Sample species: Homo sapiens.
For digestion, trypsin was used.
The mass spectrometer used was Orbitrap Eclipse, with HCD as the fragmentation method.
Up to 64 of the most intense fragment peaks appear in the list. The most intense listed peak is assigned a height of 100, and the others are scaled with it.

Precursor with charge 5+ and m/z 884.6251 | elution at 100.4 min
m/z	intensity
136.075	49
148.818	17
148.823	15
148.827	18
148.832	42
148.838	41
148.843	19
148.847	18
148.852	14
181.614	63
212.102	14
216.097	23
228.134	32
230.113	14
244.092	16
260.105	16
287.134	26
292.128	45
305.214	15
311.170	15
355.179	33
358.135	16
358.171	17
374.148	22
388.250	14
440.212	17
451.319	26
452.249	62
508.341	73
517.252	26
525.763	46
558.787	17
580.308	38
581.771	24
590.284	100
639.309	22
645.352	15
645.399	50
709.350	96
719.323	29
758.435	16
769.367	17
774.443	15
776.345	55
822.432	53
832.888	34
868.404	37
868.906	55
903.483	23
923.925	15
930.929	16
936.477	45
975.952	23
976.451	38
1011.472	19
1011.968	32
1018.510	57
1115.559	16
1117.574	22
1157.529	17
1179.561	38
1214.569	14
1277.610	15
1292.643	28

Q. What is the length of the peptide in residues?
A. 32 residues long.

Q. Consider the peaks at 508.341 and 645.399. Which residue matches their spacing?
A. The interval measures 137.058 and matches histidine (H), residue mass 137.059.

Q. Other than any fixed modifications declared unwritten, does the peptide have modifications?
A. Yes, this peptide has a TMTpro tag on the N-terminus, oxidation on M1, carbamidomethylation on C24, carbamidomethylation on C25 and a TMTpro tag on K32.

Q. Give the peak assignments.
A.
136.075  imm Y
212.102  internal QT-H2O
216.097  internal SQ
228.134  internal LN
230.113  internal QT
244.092  internal NE
260.105  internal MQ
287.134  internal QAS
292.128  internal YQ
305.214  whole tag
358.135  internal NNE
358.171  internal QQT
374.148  internal NMQ
451.319  y1
452.249  b1
508.341  y2
580.308  b2
639.309  y8++
645.352  b3-CH4SO
645.399  y3
709.350  b3
719.323  y9++
758.435  b4-CH4SO
774.443  y4
776.345  y10++
822.432  b4
832.888  y11++
868.404  y12++
868.906  y12++ M+1
903.483  y5
923.925  y13-NH3++
936.477  b5
975.952  y14++
976.451  y14++ M+1
1011.472  y15++
1011.968  y15++ M+1
1018.510  y6
1115.559  b7-CH4SO
1117.574  y7
1179.561  b7
1277.610  y8
1292.643  b8

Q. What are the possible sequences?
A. (tmtpro)-M(ox)QELNNEINMQQTVIYQASQALNC(cam)C(cam)VDEEHGK(tmtpro)
Assignment confidence: 0.99

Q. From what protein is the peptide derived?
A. Anillin (ANLN, Q9NQW6), residues 720 to 751.

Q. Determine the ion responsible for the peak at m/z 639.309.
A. The peak at m/z 639.309 is assigned to y8++, which represents the last 8 residues (CVDEEHGK), charge 2+.